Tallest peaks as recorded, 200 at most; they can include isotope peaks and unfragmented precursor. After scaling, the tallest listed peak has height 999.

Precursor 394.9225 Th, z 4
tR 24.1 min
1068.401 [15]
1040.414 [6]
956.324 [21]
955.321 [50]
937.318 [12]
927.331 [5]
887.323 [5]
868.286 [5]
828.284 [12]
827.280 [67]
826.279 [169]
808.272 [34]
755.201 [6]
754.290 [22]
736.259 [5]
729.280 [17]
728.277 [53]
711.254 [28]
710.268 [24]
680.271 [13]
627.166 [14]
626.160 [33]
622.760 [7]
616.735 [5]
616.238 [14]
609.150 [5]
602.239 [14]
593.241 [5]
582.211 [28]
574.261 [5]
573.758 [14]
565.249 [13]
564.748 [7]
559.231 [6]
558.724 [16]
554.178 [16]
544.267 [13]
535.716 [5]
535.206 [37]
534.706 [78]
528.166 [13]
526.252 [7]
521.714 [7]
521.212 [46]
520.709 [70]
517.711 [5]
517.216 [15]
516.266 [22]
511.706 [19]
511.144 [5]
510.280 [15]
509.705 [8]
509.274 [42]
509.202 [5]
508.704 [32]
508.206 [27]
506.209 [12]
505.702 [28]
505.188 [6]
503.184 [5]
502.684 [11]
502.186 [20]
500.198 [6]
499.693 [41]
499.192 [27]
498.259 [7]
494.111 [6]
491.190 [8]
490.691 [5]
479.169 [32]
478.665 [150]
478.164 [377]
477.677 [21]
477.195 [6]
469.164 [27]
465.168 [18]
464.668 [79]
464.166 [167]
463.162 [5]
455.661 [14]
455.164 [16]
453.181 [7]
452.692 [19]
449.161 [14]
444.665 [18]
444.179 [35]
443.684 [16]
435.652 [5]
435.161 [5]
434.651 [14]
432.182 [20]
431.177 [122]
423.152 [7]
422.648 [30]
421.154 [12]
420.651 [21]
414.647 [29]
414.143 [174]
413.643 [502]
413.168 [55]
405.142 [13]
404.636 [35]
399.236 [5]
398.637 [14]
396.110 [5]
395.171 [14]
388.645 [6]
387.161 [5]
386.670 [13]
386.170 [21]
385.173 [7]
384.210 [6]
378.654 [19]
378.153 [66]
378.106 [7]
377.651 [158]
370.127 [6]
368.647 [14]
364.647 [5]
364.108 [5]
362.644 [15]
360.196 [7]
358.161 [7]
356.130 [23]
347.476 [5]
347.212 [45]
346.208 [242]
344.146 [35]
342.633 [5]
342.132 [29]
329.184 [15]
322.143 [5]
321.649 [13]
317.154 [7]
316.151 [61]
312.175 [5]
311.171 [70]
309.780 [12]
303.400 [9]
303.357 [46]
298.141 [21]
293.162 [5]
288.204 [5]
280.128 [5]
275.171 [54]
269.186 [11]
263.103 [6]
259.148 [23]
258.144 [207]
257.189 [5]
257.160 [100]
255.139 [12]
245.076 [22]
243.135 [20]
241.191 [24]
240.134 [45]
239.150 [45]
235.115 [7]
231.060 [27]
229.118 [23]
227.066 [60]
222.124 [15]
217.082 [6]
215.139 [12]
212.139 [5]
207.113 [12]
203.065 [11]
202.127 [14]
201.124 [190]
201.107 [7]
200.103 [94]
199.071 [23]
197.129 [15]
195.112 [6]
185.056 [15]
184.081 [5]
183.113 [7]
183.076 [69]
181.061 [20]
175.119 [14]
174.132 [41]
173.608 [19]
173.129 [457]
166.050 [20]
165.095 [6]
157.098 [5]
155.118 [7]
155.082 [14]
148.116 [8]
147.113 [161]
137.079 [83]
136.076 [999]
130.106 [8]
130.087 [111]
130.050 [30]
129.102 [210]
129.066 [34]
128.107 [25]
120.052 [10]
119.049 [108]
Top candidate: SIDDLEDELYAQK with a calcium ion in place of two protons (+37.947 Da); the site is not settled - strong, 90%
Observed mass: 1575.661 Da
Fragment matches:
129.102  y1-18
130.087  y1-17
130.106  y1-18 iso1
136.076  Y immonium
137.079  Y immonium iso1
147.113  y1
148.116  y1 iso1
165.095  y3-17^2+
173.129  a2
173.608  y3^2+
174.132  a2 iso1
183.113  b2-18
200.103  int(AQ)
201.107  int(AQ) iso1
201.124  b2
202.127  b2 iso1
203.065  int(DD-28)
215.139  int(EL-28)
217.082  int(DE-28)
227.066  int(DE-18)
229.118  int(ID)
231.060  int(DD)
243.135  int(EL)
245.076  int(DE)
255.139  y4^2+
257.160  y2-18
258.144  y2-17
259.148  y2-17 iso1
275.171  y2
298.141  b3-18
316.151  b3
317.154  b3 iso1
329.184  y3-17
344.146  int(IDD)
346.208  y3
347.212  y3 iso1
358.161  int(DEL)
396.110  int(DLE(ca))
413.168  b4-18
431.177  b4
432.182  b4 iso1
508.206  y8-18^2+
508.704  y8-17^2+
509.202  y8-17^2+ iso1
509.274  y4
510.280  y4 iso1
516.266  a5
517.216  y8^2+
526.252  b5-18
544.267  b5
564.748  y9-18^2+
573.758  y9^2+
574.261  y9^2+ iso1
622.760  y10-17^2+
680.271  y11-17^2+
711.254  b6
808.272  b7-18
826.279  b7
827.280  b7 iso1
828.284  b7 iso2
927.331  a8
937.318  b8-18
955.321  b8
956.324  b8 iso1
1040.414  a9
1068.401  b9

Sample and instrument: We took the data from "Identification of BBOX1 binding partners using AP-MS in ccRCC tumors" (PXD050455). Species: Homo sapiens. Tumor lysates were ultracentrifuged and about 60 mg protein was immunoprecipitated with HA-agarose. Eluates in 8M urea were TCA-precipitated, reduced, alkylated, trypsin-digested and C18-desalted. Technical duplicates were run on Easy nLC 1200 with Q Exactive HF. Sample conditions: material: cell-derived xenograft tumor; extract: HA-agarose immunoprecipitate, tryptic digest. The proteins underwent trypsin digestion. The measurements used Q Exactive HF as the mass spectrometer and HCD for fragmentation.